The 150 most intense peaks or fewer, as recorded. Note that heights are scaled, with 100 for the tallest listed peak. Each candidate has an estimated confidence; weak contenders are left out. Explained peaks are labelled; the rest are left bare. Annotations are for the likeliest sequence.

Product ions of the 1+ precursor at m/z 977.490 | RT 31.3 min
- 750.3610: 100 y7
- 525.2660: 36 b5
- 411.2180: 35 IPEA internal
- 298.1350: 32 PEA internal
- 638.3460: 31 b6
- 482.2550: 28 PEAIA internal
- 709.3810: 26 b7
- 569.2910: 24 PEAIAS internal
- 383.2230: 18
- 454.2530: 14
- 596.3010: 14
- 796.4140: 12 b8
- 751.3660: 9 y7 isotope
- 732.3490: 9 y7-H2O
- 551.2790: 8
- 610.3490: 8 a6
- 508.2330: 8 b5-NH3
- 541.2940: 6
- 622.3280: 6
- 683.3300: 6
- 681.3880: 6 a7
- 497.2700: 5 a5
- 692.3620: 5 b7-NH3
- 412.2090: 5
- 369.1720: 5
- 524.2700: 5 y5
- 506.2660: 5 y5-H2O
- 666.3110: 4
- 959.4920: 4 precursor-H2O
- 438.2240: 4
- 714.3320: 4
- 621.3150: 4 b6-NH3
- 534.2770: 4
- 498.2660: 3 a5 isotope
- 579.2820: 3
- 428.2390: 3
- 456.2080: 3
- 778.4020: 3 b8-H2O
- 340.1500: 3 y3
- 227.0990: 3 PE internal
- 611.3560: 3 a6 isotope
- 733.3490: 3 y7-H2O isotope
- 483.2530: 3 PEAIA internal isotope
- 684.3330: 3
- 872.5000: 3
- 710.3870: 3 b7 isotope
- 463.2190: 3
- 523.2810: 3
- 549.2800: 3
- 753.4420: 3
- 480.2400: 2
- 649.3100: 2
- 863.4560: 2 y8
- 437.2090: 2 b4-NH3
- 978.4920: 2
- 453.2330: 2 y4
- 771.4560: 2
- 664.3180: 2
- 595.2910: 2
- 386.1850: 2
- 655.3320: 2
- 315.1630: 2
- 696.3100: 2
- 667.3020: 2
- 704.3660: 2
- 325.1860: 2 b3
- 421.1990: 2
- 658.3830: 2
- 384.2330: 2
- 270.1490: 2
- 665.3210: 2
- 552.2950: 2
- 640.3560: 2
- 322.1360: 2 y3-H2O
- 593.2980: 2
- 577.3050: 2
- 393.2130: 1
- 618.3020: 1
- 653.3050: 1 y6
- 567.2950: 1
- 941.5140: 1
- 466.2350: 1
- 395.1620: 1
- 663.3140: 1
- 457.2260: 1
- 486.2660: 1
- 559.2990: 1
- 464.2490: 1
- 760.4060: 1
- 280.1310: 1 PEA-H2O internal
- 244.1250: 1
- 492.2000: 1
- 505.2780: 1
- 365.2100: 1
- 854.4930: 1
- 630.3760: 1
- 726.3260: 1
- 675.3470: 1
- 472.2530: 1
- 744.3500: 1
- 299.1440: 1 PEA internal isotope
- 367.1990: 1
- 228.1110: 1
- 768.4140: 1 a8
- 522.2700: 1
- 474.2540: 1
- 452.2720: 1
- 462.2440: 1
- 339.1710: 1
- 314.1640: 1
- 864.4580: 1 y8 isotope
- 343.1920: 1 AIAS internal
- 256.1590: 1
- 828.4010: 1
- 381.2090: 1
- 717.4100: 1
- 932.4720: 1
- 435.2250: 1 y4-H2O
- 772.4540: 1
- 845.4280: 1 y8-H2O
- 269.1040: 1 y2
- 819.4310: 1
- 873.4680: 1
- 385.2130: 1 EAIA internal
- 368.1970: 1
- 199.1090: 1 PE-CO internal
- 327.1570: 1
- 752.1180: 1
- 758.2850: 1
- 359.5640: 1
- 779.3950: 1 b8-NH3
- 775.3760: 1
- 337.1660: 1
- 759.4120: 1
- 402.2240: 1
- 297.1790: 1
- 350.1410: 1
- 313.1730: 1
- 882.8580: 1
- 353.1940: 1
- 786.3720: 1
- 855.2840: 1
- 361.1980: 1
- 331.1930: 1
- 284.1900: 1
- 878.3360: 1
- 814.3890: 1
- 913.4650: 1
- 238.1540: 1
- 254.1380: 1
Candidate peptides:
1. NIPEAIASY (99%)
Modifications: none
Calculated monoisotopic mass: 976.4866 Da
Protein: UDP-N-acetylglucosamine--peptide N-acetylglucosaminyltransferase 110 kDa subunit (OGT, O15294)
Position in protein: 444-452
Protein's organism: Homo sapiens
Neutral mass: 976.483 Da

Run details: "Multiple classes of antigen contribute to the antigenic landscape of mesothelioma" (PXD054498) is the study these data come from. The biological material was derived from Homo sapiens. Conditions of this sample: material: pleural effusion cells; clinical group: epithelioid malignant pleural mesothelioma; extract: HLA class I peptides (W6/32 immunoprecipitation). Protease: none. What were the spectra measured on? Bruker Daltonics timsTOF series.